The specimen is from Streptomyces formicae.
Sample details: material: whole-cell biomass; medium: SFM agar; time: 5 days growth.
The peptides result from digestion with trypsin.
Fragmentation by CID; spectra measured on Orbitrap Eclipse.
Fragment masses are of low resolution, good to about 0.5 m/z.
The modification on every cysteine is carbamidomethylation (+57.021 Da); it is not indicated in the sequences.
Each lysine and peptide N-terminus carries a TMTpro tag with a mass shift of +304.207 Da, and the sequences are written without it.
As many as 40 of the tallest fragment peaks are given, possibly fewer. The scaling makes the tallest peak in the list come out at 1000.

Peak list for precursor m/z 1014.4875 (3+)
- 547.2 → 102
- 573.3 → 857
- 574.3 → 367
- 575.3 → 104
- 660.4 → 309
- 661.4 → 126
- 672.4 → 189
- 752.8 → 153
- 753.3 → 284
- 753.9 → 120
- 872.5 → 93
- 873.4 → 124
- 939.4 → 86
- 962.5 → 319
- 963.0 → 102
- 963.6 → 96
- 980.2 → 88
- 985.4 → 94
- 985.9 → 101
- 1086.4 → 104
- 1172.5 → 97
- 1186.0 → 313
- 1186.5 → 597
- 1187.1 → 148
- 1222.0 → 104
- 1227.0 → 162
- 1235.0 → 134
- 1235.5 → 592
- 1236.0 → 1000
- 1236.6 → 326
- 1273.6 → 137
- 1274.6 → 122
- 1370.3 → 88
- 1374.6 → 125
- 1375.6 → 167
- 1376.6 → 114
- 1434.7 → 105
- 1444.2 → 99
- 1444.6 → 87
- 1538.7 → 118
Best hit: LELPDECTGNAYTGDYEHVPTSLR (fairly high, 90%)
Chemical formula: C125[13C]7H202N32[15N]2O46S
Monoisotopic mass: 3040.4409 Da
Bond coverage: 9 of 23
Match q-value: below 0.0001
Species: Streptomyces formicae
Precursor neutral mass: 3040.441 Da
Order taken from the database: L1-E2, P4-D5, E6-A11, G14-H18, P20-L23
Fragment ions: 573.3: y5, 672.4: y6, 1273.6: y11, 1374.6: y12, 547.2: b2, 660.4: b3, 872.5: b5, 752.8: b11++, 1186.0: b18++, 1235.5: b19++, 1434.7: b23++, 574.3: y5 M+1, 661.4: b3 M+1, 1274.6: y11 M+1